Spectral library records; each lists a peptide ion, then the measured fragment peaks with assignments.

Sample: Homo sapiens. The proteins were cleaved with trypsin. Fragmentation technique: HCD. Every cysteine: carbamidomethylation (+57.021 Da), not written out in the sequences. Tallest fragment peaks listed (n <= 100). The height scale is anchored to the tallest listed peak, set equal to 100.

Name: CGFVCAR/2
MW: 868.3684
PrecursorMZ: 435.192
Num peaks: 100
101.071 6
102.001 7
102.055 8
110.072 100
112.087 7 imm. R-17
115.087 5
116.017 10
120.081 87 imm. F
127.050 37
127.086 6
129.066 5
129.102 84
130.086 22
133.043 64 a1
136.076 39
141.102 8
144.011 10
145.043 10
147.113 37
157.097 3
158.092 15 y1-17
159.092 5
164.118 6
172.053 5
173.038 9
173.128 86
175.119 70 y1
177.102 5
183.113 6
185.165 5
186.123 9
190.064 25 a2
200.049 6 b2-18
201.033 13
201.123 24
204.080 5
207.113 3
209.140 47
210.949 11
215.084 5
217.137 9
218.059 43 b2
219.150 13
223.155 3
226.155 19
229.131 5 y2-17
232.075 5
232.111 19
234.145 9
235.109 3
237.135 37
244.165 67
246.156 18 y2
249.098 10
251.151 7
260.106 6
273.134 7
274.187 3
278.113 8
283.140 6
310.177 3
314.200 19
320.107 6
335.165 5
337.134 6 a3
345.223 15
348.100 7
365.127 45 b3
369.199 26
377.182 14
382.189 7
389.158 18 y3-17
391.204 6
400.215 8
406.186 79 y3
426.185 12 prec-18^2
471.292 5
472.286 9
486.245 5
488.229 3 y4-17
505.254 95 y4
508.288 6
514.240 34
542.303 5
543.251 5
555.278 30
565.315 15
571.356 19
573.337 7
592.301 6
599.328 11
608.315 25
617.324 6
627.320 20
634.360 17
652.324 97 y5
669.321 50
702.376 7
709.344 71 y6
733.427 16
Match probability: 99%

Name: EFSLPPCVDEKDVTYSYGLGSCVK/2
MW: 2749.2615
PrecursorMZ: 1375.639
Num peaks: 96
116.071 1
120.081 2 imm. F
126.055 1
129.102 1 y1-18
133.043 2 imm. C(cam)
138.055 2
147.113 2 y1
173.128 2 internal SL-28
201.123 2 internal SL
204.087 2
227.102 3
231.112 3
232.111 2
246.181 2 y2
249.123 6 a2
259.107 9 b2-18
277.118 8 b2
305.091 1 internal GSC
313.150 1
318.145 3
327.146 2
328.128 13
330.181 1
346.139 29 b3-18
355.143 6 internal PPC
358.175 2
363.202 2
364.150 16 b3
374.170 2
406.211 7 y3
409.207 2
413.217 3
426.216 4
431.228 3
441.212 2
443.185 2
449.239 2 a4
454.212 7 internal PPCV
459.223 6 b4-18
461.201 2
472.176 2
473.242 1
477.233 1 b4
493.244 6 y4
546.290 2 a5
550.265 15 y5
556.274 2 b5-18
569.238 20 internal PPCVD
571.236 1
574.282 1 b5
642.253 1
663.348 5 y6
698.279 6 internal PPCVDE
720.370 17 y7
826.375 8
883.433 8 y8
912.422 2 b8-18
913.376 1
923.393 1
930.437 2 b8
941.402 6
970.465 14 y9
1040.472 6 y18^2
1061.487 3
1064.470 1
1073.482 1
1088.998 7 y19^2
1092.023 2
1120.017 1
1128.519 9 y20-18^2
1133.529 6 y10
1137.523 100 y20^2
1141.520 2
1194.070 4 y21^2
1234.575 10 y11
1304.582 4
1333.644 7 y12
1366.638 5 prec-18^2
1367.133 10 prec-17^2
1377.624 2
1391.610 2
1417.646 1
1418.630 1
1448.665 6 y13
1516.699 1 b13
1554.670 3
1576.766 4 y14
1611.716 1
1705.808 6 y15
1724.776 2
1781.799 1
1820.831 4 y16
1919.925 2
2080.925 1
2177.003 3 y19
2274.042 4 y20
Match probability: 99%

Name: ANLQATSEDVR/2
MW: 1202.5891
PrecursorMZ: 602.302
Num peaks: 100
101.071 9 imm. Q
102.055 4 imm. E
104.053 4
110.072 29
127.087 2
129.102 54
130.086 8
131.118 8
136.076 7
141.066 10
141.102 4
143.118 5
147.113 15
155.082 4 internal AT-18
155.118 4
158.092 10 a2
159.113 4
169.061 15 b2-17
171.112 3
173.092 2 internal AT
175.090 6
175.119 28 y1
182.093 4
183.113 6
185.056 3
186.087 91 b2
186.123 4
187.108 4
197.129 4
200.103 2 internal QA
200.139 27 internal NL-28
203.086 5
204.134 2
216.098 4
223.155 7
225.124 4
226.155 4
228.134 9 internal NL
230.077 7
232.141 4
237.123 12
242.150 19 internal LQ
251.150 4
254.150 17
260.196 7
271.176 4 a3
274.187 76 y2
282.144 4 b3-17
283.141 5
299.172 27 b3
313.187 3 internal LQA
316.198 4
323.136 2
339.166 3
342.145 2
342.209 2
355.125 2
389.213 10 y3
400.229 4
410.202 7 b4-17
427.230 4 b4
436.218 3
444.215 7 y8-18^2
482.196 2
518.257 5 y4
605.288 16 y5
630.829 6
640.310 4
643.295 6
659.350 6
692.347 2
700.376 2
706.337 45 y6
715.415 6
717.314 10
720.381 7
721.374 4
738.365 2
759.367 9 y7-18
775.361 2
776.901 4
777.374 100 y7
786.449 3
787.345 6
833.443 2
861.408 5
869.420 2
870.396 2
880.376 4
887.419 10 y8-18
888.405 21 y8-17
902.484 12
905.431 44 y8
943.429 3
963.446 3
975.449 13
976.434 9
1001.525 2
1018.514 16 y9
1143.512 5
Match probability: 99%